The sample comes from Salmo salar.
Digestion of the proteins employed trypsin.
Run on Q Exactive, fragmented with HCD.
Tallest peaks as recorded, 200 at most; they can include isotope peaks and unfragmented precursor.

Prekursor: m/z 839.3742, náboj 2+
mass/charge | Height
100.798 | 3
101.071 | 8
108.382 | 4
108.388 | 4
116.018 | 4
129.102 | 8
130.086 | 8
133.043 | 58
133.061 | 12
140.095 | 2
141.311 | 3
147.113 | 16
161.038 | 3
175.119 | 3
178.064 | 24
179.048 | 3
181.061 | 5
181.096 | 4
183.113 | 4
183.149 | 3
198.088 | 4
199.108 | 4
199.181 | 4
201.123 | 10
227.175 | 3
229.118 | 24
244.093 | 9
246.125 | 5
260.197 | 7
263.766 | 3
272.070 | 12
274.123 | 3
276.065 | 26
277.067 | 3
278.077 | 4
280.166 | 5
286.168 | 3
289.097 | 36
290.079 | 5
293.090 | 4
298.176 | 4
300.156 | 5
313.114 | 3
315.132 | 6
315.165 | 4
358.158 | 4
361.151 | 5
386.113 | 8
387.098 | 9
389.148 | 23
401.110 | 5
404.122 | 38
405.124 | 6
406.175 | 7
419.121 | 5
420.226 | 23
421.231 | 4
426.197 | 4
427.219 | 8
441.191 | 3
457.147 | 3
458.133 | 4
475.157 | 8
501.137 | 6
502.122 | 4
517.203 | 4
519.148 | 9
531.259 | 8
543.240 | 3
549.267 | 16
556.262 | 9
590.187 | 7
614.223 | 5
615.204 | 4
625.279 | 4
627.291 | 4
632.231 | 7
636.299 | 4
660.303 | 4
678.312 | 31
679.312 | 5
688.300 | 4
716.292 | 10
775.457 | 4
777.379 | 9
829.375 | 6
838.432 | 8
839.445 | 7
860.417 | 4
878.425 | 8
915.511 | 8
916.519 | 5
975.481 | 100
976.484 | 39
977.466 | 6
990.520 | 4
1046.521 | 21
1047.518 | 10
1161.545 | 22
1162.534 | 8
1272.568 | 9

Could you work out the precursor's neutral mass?
It is 1676.734 Da, since (m/z − 1.00728) × 2 gives that value.

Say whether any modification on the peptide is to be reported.
Yes. Modification list: carbamidomethylation on C3 and carbamidomethylation on C12.

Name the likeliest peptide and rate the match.
IDC[Carbamidomethyl]QDAPTVEEC[Carbamidomethyl]IK (0.99)

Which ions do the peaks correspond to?
imm Q 101.071 | y1-H2O+ 129.102 | y1-NH3+ 130.086 | imm C(cam) 133.043 | y1+ 147.113 | int. PT-H2O 181.096 | int. PT 199.108 | a2+ 201.123 | b2+ 229.118 | int. QD 244.093 | int. C[Carbamidomethyl]I-CO 246.125 | y2+ 260.197 | int. EC[Carbamidomethyl]-H2O 272.070 | int. C[Carbamidomethyl]I 274.123 | int. DC[Carbamidomethyl] 276.065 | int. DC[Carbamidomethyl] isotope 277.067 | int. PTV-H2O 280.166 | int. C[Carbamidomethyl]Q 289.097 | int. EC[Carbamidomethyl] 290.079 | int. PTV 298.176 | int. QDA 315.132 | int. VEE 358.158 | a3+ 361.151 | b3+ 389.148 | int. EEC[Carbamidomethyl]-H2O 401.110 | int. DC[Carbamidomethyl]Q 404.122 | int. DC[Carbamidomethyl]Q isotope 405.124 | int. EEC[Carbamidomethyl] 419.121 | y3+ 420.226 | y3+ isotope 421.231 | int. PTVE 427.219 | int. C[Carbamidomethyl]QDA 475.157 | b4+ 517.203 | int. DC[Carbamidomethyl]QD 519.148 | y4-H2O+ 531.259 | y4+ 549.267 | int. PTVEE 556.262 | b5-H2O+ 614.223 | b5-NH3+ 615.204 | b5+ 632.231 | y11-H2O++ 636.299 | y5-H2O+ 660.303 | y5+ 678.312 | y5+ isotope 679.312 | int. PTVEEC[Carbamidomethyl] 716.292 | y6+ 777.379 | y7-H2O+ 860.417 | y7+ 878.425 | y8+ 975.481 | y8+ isotope 976.484 | y9+ 1046.521 | y9+ isotope 1047.518 | y10+ 1161.545 | y11-NH3+ 1272.568

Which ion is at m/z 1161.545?
The ion y10+ gives the peak at m/z 1161.545; it corresponds to the last 10 residues (DAPTVEECIK), charge 1+.

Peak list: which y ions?
y1, y2, y3, y4, y5, y6, y7, y8, y9 and y10.

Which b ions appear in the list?
b2, b3, b4 and b5.

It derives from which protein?
Serotransferrin (tfa, A0A1S3R1S1), residues 374 to 387; it is shared, with other genes numbering 3.